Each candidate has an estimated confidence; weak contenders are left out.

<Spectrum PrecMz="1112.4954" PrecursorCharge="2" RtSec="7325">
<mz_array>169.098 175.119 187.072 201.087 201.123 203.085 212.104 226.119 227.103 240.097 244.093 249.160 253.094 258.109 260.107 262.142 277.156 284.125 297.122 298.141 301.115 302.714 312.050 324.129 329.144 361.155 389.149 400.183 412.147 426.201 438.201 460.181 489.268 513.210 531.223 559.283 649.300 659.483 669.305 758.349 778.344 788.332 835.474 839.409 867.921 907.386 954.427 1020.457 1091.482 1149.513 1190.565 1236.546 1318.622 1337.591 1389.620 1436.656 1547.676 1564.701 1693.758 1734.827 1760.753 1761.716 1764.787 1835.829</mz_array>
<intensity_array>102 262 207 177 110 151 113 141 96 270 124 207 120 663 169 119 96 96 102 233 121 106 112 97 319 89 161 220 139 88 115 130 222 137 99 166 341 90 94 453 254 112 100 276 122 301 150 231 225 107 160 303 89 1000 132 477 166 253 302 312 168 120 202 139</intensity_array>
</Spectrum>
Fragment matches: 262.142 y2 +DK, 489.268 y5 +GGL, 649.300 y6 +C[Carbamidomethyl], 778.344 y7 +E, 907.386 y8 +E, 1020.457 y9 +I, 1149.513 y10 +E, 1236.546 y11 +S, 1337.591 y12 +T, 669.305 y12++, 1436.656 y13 +V, 1564.701 y14 +Q, 1693.758 y15 +E, 1764.787 y16 +A, 1835.829 y17 +A, 203.085 b2 +MA, 260.107 b3 +G, 389.149 b4 +E, 460.181 b5 +A, 531.223 b6 +A, 788.332 b8 +EQ, 1547.676 y14-NH3, 513.210 b6-H2O, 361.155 a4, 187.072 internal GE, 201.087 internal EA, 201.123 internal VT, 240.097 internal EQ-H2O, 258.109 internal EQ, 329.144 internal AEQ, 400.183 internal AAEQ
Likeliest peptide: MAGEAAEQVTSEIEEC[Carbamidomethyl]GGLDK - 99%
PTMs: carbamidomethylation on C16
Formula: C89H146N24O38S2
Monoisotopic mass: 2222.9671 Da
Precursor error: +4.1 ppm
Cleavages seen: 16 of 20
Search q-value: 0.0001

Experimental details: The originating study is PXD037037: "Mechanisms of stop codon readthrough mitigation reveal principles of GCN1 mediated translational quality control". The study covers Caenorhabditis elegans and Homo sapiens. Proteins were cut into peptides with trypsin. Acquisition details: instrument Q Exactive HF, fragmentation HCD.